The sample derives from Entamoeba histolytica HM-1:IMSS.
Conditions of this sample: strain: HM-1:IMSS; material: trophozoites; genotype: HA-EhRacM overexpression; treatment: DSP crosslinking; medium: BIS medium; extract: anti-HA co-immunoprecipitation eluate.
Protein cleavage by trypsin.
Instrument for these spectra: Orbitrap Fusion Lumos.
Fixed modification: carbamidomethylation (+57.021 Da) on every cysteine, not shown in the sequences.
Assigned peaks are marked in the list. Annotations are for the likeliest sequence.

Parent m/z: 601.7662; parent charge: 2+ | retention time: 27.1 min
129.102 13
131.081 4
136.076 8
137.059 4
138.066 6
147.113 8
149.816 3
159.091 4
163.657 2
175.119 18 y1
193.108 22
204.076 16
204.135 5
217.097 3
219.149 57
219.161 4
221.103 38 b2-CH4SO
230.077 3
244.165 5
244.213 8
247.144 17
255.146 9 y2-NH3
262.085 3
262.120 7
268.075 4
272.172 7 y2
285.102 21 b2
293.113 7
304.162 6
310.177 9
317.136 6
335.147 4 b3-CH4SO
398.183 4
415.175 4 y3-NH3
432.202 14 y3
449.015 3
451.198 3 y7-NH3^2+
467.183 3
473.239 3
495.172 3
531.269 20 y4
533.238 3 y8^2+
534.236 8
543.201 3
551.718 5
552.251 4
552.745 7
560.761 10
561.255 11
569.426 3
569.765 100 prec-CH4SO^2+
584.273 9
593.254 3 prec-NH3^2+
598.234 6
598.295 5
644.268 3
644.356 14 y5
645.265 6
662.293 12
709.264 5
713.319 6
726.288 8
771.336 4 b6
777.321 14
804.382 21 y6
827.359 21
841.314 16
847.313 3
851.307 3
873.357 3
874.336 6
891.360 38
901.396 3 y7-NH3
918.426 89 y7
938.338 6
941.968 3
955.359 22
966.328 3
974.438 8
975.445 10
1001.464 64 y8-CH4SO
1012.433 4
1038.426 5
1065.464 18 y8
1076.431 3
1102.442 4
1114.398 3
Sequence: HM(ox)NCIVCPR
Chance of being right: 0.99
Modifications: oxidation on M2; Calculated monoisotopic mass: 1201.5155 Da; Share of listed intensity explained: 46%; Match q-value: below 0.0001; Neutral mass: 1201.518 Da; Stretches of unproven order: none
Likely interfering peptide: VFNDQM(ox)M(ox)ER/2 at m/z 601.25, with b2 247.144, y2 304.162, y4 598.234, y5 726.288, y6 841.314, y7 955.359